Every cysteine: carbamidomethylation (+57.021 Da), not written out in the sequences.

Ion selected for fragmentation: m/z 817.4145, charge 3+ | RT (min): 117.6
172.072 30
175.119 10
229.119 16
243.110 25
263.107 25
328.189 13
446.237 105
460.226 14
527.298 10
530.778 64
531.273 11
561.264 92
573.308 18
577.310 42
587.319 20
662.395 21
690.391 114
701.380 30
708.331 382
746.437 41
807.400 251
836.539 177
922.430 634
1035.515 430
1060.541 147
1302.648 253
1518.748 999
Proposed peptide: [Carbamyl]-QAPQTIHLPSGEILDVFDAAER (0.85)
Elemental formula: C107H168N30O36
Error: -0.8 ppm
Intensity explained: 85%
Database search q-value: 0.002
Protein: Cytoplasmic aconitate hydratase (ACO1, P21399)
Neutral mass: 2449.222 Da
What each peak is:
175.119  y1+
446.237  y4+
561.264  y5+
708.331  y6+
807.400  y7+
922.430  y8+
1035.515  y9+
1518.748  y14+
172.072  b1+
243.110  b2+
1302.648  b12+
229.119  internal LD
328.189  internal LDV
577.310  internal PQTIH
690.391  internal PQTIHL

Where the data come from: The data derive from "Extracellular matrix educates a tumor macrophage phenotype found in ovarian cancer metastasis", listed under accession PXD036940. Sample species: Homo sapiens. Recorded for this sample: clinical group: ovarian cancer metastasis; extract: ECM enrichment, urea solubilization, trypsin digest. Digest: trypsin. Data were collected on Q Exactive.